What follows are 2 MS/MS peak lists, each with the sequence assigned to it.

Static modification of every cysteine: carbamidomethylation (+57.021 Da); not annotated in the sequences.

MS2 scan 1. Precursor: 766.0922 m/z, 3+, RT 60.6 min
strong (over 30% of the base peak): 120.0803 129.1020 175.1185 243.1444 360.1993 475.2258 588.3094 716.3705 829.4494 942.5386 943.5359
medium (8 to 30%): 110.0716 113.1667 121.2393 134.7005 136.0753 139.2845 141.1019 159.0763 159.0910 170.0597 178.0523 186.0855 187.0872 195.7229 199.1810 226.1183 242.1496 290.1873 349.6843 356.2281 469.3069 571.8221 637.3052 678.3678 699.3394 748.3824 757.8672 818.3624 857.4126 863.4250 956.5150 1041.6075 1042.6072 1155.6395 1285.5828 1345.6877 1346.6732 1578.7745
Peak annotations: y1 = 175.1185 | y3 = 360.1993 | y4 = 475.2258 | y5 = 588.3094 | y6 = 716.3705 | y7 = 829.4494 | y8 = 942.5386 | y9 = 1041.6075 | y10 = 1155.6395 | b2 = 243.1444 | b3 = 356.2281 | b4 = 469.3069 | y6-NH3 = 699.3394 | y6-H2O^2 = 349.6843 | b2-NH3 = 226.1183 | NA internal = 186.0855 | LQ internal = 242.1496 | y8 13C = 943.5359 | y9 13C = 1042.6072
ID: NKILTATVDNANVLLQIDNAR (99%)
PTMs: none
Formula: C98H170N30O33
Mass error: +0.0 ppm
Backbone bonds with an ion: 12 of 20
Species: Homo sapiens

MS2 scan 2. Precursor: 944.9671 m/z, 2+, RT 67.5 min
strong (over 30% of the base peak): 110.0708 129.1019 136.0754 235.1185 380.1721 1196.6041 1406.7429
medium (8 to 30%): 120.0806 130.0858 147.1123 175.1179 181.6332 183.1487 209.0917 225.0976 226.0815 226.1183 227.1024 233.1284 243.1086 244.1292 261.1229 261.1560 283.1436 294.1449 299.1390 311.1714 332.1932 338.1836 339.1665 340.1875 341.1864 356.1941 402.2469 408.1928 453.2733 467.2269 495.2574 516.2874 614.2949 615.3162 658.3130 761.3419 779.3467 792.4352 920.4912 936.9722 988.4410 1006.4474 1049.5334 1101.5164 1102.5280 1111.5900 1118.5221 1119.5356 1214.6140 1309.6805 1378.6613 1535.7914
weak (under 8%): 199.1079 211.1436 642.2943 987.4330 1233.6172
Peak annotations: y1 = 147.1123 | y2 = 261.1560 | y3 = 332.1932 | y4 = 495.2574 | y5 = 658.3130 | b2 = 235.1185 | b6 = 779.3467 | b9 = 1118.5221 | y1-H2O = 129.1019 | y1-NH3 = 130.0858 | y2-NH3 = 244.1292 | b3-H2O = 380.1721 | b6-H2O = 761.3419 | b8-H2O = 987.4330 | PEL internal = 340.1875 | PYF internal = 408.1928 | PYFYA internal = 642.2943 | H immonium = 110.0708 | F immonium = 120.0806 | Y immonium = 136.0754
ID: HPYFYAPELLYYANK (99%)
PTMs: none
Formula: C94H125N19O23
Mass error: +0.0 ppm
Backbone bonds with an ion: 8 of 14
Species: Bos taurus

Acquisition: The sample analysed here came from Mus musculus. Conditions of this sample: material: keratinocytes; genotype: Cre-inducible TurboID-MAP3K1 transgenic. Protease for the digest: trypsin. MS2 spectra: HCD, acquired on Orbitrap Eclipse.